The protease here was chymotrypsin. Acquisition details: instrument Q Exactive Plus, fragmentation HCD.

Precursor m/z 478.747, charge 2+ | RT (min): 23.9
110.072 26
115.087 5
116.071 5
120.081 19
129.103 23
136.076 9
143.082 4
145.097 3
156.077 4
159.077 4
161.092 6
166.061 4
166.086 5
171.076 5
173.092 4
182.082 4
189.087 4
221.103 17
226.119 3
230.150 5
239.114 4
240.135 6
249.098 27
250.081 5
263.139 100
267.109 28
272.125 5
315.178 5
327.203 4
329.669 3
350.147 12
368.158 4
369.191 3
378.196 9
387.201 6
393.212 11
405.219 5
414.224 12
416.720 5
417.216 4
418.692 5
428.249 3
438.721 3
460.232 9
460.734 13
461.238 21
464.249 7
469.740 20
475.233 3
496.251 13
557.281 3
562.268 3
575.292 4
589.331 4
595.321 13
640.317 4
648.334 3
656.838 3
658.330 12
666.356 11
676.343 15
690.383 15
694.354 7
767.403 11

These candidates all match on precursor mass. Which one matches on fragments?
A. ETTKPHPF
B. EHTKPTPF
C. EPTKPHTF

Option B.

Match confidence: 99%
Peak annotations: 110.07 is imm. H; 120.08 is imm. F; 166.09 is y1; 230.15 is TK internal; 239.11 is a2; 249.10 is b2-H2O; 263.14 is y2; 267.11 is b2; 327.20 is TKP internal; 350.15 is b3-H2O; 368.16 is b3; 387.20 is b7-H2O(2+); 405.22 is y7-H2O(2+); 414.22 is y7(2+); 428.25 is TKPT internal; 461.24 is y4; 469.74 is precursor-H2O(2+); 496.25 is b4; 575.29 is b5-H2O; 589.33 is y5; 666.36 is a6; 676.34 is b6-H2O; 690.38 is y6; 694.35 is b6